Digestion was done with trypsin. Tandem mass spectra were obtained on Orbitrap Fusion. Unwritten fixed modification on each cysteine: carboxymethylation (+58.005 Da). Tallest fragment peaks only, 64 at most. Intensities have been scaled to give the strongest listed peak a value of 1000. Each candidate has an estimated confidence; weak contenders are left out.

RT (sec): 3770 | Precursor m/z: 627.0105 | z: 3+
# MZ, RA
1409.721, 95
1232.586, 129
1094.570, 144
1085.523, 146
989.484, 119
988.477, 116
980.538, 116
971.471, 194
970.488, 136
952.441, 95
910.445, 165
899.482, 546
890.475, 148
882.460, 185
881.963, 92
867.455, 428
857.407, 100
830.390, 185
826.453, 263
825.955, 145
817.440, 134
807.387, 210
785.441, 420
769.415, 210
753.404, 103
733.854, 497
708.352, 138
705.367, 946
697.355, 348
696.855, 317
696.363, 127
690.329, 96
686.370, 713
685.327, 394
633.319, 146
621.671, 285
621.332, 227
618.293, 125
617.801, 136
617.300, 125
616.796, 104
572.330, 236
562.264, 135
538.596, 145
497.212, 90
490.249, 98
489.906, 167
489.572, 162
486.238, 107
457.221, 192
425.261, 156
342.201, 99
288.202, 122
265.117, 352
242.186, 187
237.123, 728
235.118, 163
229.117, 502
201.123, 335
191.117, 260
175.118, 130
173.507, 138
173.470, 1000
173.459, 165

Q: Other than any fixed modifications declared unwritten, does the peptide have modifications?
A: No reportable modification.

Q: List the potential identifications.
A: VELKPGENLNVNFHLR
Confidence: 99%

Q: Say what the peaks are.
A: y1 = 175.118 | a2 = 201.123 | b2 = 229.117 | int LK = 242.186 | y2 = 288.202 | b3 = 342.201 | y3 = 425.261 | y4 = 572.330 | prec-NH3³⁺ = 621.332 | prec-NH3³⁺ isotope = 621.671 | y5 = 686.370 | y12-H2O²⁺ = 696.363 | y12-NH3²⁺ = 696.855 | y12-NH3²⁺ isotope = 697.355 | y12²⁺ = 705.367 | y13²⁺ = 769.415 | y6 = 785.441 | y14-NH3²⁺ = 817.440 | y14²⁺ = 825.955 | y14²⁺ isotope = 826.453 | b8 = 867.455 | y15-NH3²⁺ = 881.963 | y7-NH3 = 882.460 | y15²⁺ = 890.475 | y7 = 899.482 | b9 = 980.538 | y12 = 1409.721

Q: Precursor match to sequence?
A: m/z (calc) = 627.0110; error = -0.8 ppm.